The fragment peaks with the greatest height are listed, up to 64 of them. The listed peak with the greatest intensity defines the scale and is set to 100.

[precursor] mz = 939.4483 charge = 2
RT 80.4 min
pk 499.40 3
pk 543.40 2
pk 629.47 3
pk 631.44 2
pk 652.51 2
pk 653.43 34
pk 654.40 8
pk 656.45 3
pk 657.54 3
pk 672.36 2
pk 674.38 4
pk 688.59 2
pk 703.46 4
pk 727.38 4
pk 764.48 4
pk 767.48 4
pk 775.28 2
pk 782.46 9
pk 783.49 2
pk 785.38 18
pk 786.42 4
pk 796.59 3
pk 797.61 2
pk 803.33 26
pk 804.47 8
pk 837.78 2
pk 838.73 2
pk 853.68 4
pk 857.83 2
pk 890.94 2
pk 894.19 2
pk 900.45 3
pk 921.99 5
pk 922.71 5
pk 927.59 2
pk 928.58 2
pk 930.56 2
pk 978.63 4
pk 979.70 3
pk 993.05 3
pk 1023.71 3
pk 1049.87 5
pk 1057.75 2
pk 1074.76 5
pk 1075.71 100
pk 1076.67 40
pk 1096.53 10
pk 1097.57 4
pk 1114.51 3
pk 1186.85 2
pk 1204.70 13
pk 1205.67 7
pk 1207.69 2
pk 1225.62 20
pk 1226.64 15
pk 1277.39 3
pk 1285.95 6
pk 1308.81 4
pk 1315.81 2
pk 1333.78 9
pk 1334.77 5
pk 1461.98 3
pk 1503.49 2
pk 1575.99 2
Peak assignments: 499.40 (y4) | 653.43 (y6) | 782.46 (y7) | 978.63 (y9) | 1075.71 (y10) | 1204.70 (y11) | 1333.78 (y12) | 674.38 (b7) | 803.33 (b8) | 900.45 (b9) | 1096.53 (b11) | 1225.62 (b12) | 764.48 (y7-H2O) | 1315.81 (y12-H2O) | 656.45 (b7-H2O) | 785.38 (b8-H2O) | 1207.69 (b12-H2O) | 930.56 (precursor-H2O 2+) | 654.40 (y6 M+1) | 783.49 (y7 M+1) | 786.42 (b8-H2O M+1) | 804.47 (b8 M+1) | 979.70 (y9 M+1) | 1076.67 (y10 M+1) | 1097.57 (b11 M+1) | 1205.67 (y11 M+1) | 1226.64 (b12 M+1) | 1334.77 (y12 M+1)
Candidate: MAGDGLEEPPVEPGMNVK(+8.01)
Confidence in the match: 99%
Modified residues: a heavy SILAC label on K18; Formula: C73[13C]6H128N18[15N]2O28S2; Precursor error: +1.6 ppm; Matched intensity: 77%; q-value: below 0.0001; Protein: Putative zinc metalloprotease SAV1262 (SAV1262, P63332); Position in protein: 70-87; Neutral mass: 1876.882 Da

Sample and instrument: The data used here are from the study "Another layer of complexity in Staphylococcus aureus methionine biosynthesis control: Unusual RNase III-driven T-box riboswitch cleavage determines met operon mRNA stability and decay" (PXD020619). The sample is from Staphylococcus aureus subsp. aureus str. Newman. The peptides result from digestion with trypsin. Fragmentation used: CID. Fragment tolerance: 0.5 m/z.